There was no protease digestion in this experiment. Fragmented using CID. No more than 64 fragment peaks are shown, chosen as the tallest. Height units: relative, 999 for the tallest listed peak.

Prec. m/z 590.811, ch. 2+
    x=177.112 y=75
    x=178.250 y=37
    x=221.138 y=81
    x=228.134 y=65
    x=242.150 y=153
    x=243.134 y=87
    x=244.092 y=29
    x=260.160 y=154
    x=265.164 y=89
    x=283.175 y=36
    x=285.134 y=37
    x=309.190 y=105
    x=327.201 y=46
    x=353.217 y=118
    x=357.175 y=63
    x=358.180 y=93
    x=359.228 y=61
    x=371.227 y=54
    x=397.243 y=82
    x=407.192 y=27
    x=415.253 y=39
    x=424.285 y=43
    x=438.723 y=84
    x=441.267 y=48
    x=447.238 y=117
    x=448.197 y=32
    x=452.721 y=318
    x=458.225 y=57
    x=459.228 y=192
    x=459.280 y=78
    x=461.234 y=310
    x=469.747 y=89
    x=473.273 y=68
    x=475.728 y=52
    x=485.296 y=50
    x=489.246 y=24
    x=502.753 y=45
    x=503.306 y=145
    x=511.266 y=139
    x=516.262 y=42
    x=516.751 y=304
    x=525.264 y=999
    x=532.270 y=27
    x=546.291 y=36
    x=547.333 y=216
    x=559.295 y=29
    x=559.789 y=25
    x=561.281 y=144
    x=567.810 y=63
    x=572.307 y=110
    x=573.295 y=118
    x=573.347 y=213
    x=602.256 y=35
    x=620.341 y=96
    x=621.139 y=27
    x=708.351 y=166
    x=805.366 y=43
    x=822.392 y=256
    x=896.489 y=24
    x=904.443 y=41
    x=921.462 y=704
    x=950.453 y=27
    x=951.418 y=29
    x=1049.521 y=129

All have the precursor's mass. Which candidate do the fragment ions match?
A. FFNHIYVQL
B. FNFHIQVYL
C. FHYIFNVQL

C. Matched fragment ions of the b and y series: 7 for A, 2 for B and 14 for C.

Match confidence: 0.99
Peak labels:
  228.13 int(VQ)
  242.15 y2-H2O
  243.13 y2-NH3
  260.16 y2
  285.13 b2
  359.23 y3
  448.20 b3
  452.72 b7-NH3^2+
  461.23 b7^2+
  473.27 y4
  489.25 int(FNVQ)
  516.26 b8-H2O^2+
  516.75 b8-NH3^2+
  525.26 b8^2+
  561.28 b4
  620.34 y5
  708.35 b5
  805.37 b6-NH3
  822.39 b6
  896.49 y7
  904.44 b7-NH3
  921.46 b7
  1049.52 b8